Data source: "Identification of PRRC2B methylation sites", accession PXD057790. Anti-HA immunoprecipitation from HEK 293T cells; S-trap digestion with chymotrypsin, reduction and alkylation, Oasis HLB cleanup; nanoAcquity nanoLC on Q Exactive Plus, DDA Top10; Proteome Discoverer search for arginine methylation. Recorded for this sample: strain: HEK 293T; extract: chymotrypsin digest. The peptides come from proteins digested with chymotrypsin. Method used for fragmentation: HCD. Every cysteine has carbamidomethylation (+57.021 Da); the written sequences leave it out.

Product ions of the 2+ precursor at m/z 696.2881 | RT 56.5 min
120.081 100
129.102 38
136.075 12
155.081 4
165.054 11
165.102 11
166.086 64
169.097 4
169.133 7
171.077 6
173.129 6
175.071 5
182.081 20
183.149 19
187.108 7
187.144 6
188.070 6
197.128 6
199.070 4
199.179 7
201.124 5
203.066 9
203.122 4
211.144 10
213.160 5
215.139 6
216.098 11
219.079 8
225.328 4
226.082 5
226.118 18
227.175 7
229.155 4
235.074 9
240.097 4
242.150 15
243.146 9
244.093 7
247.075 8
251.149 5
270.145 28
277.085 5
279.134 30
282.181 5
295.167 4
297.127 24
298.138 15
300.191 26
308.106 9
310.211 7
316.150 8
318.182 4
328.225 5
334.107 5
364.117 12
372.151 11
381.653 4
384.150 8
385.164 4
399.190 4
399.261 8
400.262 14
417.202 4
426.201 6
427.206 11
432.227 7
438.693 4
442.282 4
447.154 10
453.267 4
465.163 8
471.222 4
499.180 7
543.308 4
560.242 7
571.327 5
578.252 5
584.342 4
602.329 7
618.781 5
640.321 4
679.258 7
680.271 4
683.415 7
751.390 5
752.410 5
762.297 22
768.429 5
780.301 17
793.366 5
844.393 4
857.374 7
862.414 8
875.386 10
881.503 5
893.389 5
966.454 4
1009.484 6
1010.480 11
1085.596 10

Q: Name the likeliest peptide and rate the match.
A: DSISM(ox)ETLSDMF - 99%

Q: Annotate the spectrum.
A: 120.081 [imm. F]; 166.086 [y1]; 175.071 [a2]; 203.066 [b2]; 297.127 [y2]; 298.138 [b3-H2O]; 316.150 [b3]; 334.107 [internal SDM]; 364.117 [internal SM(ox)E]; 465.163 [internal SM(ox)ET]; 499.180 [y4]; 679.258 [b6]; 762.297 [b7-H2O]; 780.301 [b7]; 875.386 [b8-H2O]; 893.389 [b8]

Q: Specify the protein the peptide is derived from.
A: Eukaryotic translation initiation factor 3 subunit C-like protein (EIF3CL, B5ME19), residues 801 to 812; it is shared, with other genes numbering 1.

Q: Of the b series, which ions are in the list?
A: b2, b3, b6, b7 and b8.

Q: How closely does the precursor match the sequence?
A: Using the theoretical m/z of 696.2889, one obtains an error of -1.1 ppm.

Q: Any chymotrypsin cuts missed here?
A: 1 altogether: after L8.